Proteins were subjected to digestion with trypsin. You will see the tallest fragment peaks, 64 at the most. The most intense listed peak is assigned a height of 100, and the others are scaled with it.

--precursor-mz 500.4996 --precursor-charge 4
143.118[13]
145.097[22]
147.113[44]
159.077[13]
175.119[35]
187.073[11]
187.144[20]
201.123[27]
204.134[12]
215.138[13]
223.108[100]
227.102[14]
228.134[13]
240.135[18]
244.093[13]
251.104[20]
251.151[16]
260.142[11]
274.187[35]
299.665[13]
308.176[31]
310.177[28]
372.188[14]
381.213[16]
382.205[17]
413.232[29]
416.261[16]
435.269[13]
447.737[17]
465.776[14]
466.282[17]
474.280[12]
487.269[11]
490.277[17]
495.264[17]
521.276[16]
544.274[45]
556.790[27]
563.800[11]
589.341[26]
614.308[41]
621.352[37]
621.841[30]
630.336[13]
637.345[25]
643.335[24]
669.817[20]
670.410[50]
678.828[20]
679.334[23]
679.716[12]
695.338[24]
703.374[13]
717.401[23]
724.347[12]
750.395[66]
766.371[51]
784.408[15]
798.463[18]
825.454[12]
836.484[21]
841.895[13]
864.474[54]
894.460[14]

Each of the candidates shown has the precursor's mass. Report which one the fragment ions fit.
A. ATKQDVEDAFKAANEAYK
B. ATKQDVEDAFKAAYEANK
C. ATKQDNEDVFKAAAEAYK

Final answer: A, ATKQDVEDAFKAANEAYK.

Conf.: 0.99
Fragment annotation:
145.10	a2
147.11	y1
310.18	y2
372.19	internal KQD
381.21	y3
447.74	y8++
521.28	y9++
544.27	b5
556.79	y10++
614.31	y11++
643.34	b6
669.82	y12-H2O++
678.83	y12++
679.33	b13-H2O++
695.34	y6
766.37	y7
894.46	y8